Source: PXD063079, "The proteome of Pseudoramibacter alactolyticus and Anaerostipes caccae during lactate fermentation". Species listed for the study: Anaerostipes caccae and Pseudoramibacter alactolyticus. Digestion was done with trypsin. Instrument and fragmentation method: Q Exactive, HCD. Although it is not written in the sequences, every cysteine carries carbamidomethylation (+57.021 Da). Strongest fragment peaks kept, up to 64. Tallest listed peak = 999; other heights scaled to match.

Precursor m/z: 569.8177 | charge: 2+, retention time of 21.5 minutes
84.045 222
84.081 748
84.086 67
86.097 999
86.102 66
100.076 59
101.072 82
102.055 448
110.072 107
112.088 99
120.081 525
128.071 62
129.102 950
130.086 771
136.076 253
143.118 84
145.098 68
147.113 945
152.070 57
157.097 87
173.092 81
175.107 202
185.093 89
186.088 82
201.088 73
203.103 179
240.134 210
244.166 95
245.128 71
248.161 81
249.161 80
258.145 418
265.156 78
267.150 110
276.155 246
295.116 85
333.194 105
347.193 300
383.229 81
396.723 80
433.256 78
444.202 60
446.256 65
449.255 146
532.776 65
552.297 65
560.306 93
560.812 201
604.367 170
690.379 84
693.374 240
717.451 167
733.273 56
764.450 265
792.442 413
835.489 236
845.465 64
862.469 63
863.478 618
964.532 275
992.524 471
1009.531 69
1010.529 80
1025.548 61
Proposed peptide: LYRP[Oxidation]FVAEK (60%)
Precursor neutral mass: 1137.621 Da
Peak identities: 147.113 = y1+; 276.155 = y2+; 347.193 = y3+; 446.256 = y4+; 862.469 = y7+; 1025.548 = y8+; 433.256 = b3+; 693.374 = b5+; 792.442 = b6+; 396.723 = b6++; 863.478 = b7+; 992.524 = b8+; 129.102 = y1-H2O+; 130.086 = y1-NH3+; 258.145 = y2-H2O+; 845.465 = b7-H2O+; 249.161 = a2+; 764.450 = a6+; 835.489 = a7+; 964.532 = a8+; 560.812 = p-H2O++; 173.092 = internal-AE-CO; 201.088 = internal-AE; 84.045 = Imm-E-H2O; 84.081 = Imm-K-NH3; 86.097 = Imm-L/I; 102.055 = Imm-E; 112.088 = Imm-R-NH3; 120.081 = Imm-F; 136.076 = Imm-Y